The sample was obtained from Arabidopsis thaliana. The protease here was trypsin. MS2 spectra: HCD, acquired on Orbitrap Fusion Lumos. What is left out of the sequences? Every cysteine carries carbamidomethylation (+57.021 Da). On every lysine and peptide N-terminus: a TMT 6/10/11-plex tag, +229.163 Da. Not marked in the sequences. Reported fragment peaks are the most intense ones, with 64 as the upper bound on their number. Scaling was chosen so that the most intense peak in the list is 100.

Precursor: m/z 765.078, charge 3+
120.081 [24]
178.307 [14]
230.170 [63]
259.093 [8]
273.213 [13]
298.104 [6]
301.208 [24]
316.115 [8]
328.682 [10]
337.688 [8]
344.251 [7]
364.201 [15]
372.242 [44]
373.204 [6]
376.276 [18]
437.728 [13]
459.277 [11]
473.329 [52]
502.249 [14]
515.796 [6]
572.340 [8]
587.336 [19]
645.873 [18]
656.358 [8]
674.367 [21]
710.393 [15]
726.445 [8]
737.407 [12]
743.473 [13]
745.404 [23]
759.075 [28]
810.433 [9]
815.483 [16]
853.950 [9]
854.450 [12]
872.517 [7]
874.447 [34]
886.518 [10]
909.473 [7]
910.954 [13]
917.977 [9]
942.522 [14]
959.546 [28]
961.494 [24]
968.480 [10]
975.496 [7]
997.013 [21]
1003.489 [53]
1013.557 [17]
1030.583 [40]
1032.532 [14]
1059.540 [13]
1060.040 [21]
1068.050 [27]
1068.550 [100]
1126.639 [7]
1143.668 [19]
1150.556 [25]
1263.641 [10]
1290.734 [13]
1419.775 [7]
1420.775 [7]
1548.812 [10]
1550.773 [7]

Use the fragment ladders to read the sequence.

The precursor ion (m/z 765.078, charge 3+) has a neutral mass of 2292.212 Da.

y series from the C-terminal end, starting value H2O + H+ (19.018):
y1 376.276: +357.258 = K(+229.16)
y2 473.329: +97.053 = P
y4 743.473: +270.144 = possibly N + R (order not shown)
y5 872.517: +129.044 = E
y6 959.546: +87.029 = S
y7 1030.583: +71.037 = A
y8 1143.668: +113.085 = L/I
y9 1290.734: +147.066 = F
y10 1419.775: +129.041 = E
y11 1548.812: +129.037 = E
From the last y ion up to MH+: 744.41 = a stretch that the mass alone does not identify

b ions read from the N-terminal end; the starting point is a proton (1.007):
b1 301.208: +300.201 = A with the terminal +229.16
b2 372.242: +71.034 = A
b3 459.277: +87.035 = S
b4 587.336: +128.059 = Q
b5 674.367: +87.031 = S
b6 745.404: +71.037 = A
b7 874.447: +129.043 = E
b8 1003.489: +129.042 = E
b9 1150.556: +147.067 = F
b10 1263.641: +113.085 = L/I

The steps fix AASQSAEEFLASE[gap 270.144]PK, where a mass stands for residues that they leave open. L stands for leucine or isoleucine, which have the same mass.

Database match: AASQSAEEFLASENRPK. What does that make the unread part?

Gap 270.144 -> NR (270.144)
The whole peptide comes to 2292.212 Da, against 2292.212 measured.

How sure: very high
Identified fragments: imm F (120.081) | intact tag (230.170) | int. EE (259.093) | a1 (273.213) | b1 (301.208) | a2 (344.251) | b2 (372.242) | y1 (376.276) | b3 (459.277) | y2 (473.329) | y7^2 (515.796) | y8^2 (572.340) | b4 (587.336) | y9^2 (645.873) | b5-H2O (656.358) | b5 (674.367) | y10^2 (710.393) | y4-NH3 (726.445) | y4 (743.473) | b6 (745.404) | parent-H2O^3 (759.075) | y12^2 (810.433) | y13^2 (853.950) | y13^2 iso1 (854.450) | y5 (872.517) | b7 (874.447) | y14-NH3^2 (909.473) | b15^2 (910.954) | y14^2 (917.977) | y6-NH3 (942.522) | y6 (959.546) | y15^2 (961.494) | a8 (975.496) | y16^2 (997.013) | b8 (1003.489) | y7-NH3 (1013.557) | y7 (1030.583) | y8-NH3 (1126.639) | y8 (1143.668) | b9 (1150.556) | b10 (1263.641) | y9 (1290.734) | y10 (1419.775) | y10 iso1 (1420.775) | y11 (1548.812)